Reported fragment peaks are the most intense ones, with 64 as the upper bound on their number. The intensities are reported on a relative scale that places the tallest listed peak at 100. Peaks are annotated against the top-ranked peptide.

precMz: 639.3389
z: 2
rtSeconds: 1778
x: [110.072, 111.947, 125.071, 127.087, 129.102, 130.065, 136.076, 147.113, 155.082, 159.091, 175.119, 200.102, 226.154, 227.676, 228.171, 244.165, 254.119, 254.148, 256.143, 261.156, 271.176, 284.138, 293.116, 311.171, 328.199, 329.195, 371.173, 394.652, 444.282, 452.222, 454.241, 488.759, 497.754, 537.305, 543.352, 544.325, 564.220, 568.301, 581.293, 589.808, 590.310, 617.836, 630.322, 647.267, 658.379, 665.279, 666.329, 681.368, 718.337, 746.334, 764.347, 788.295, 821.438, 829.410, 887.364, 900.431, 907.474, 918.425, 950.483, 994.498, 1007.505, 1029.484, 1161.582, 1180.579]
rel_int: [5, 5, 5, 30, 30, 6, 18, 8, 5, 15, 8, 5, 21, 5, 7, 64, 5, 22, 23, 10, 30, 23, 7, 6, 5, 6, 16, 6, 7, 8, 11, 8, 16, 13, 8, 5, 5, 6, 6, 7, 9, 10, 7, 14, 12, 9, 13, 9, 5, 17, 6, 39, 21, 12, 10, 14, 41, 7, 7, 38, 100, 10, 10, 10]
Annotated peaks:
mz,ion
147.113,y1
244.165,y2
444.282,y4
543.352,y5
658.379,y6
821.438,y7
950.483,y8
1007.505,y9
589.808,y10++
271.176,b2
328.199,b3
129.102,y1-H2O
226.154,y2-H2O
1161.582,y10-NH3
581.293,y10-NH3++
254.148,b2-NH3
311.171,b3-NH3
918.425,b8-NH3
136.076,imm Y
590.310,y10++ 13C
Top hit: VK[+43.0058]GEYDVTVPK
Conf.: 0.90
Modified residues: carbamylation on K2
Theoretical neutral mass: 1276.6663 Da
Precursor error: -2.4 ppm
Share of listed intensity explained: 43%
Cleavages seen: 9 of 10
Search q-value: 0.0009
Taxon: Homo sapiens

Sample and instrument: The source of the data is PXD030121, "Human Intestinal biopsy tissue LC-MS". Sampled organism(s): Homo sapiens. Experimental condition: material: colon biopsy tissue; clinical group: severe ulcerative colitis; treatment: none (no infliximab history). Proteolytic enzyme: trypsin. Mass spectrometer: Orbitrap Exploris 480. Fragmentation method: HCD.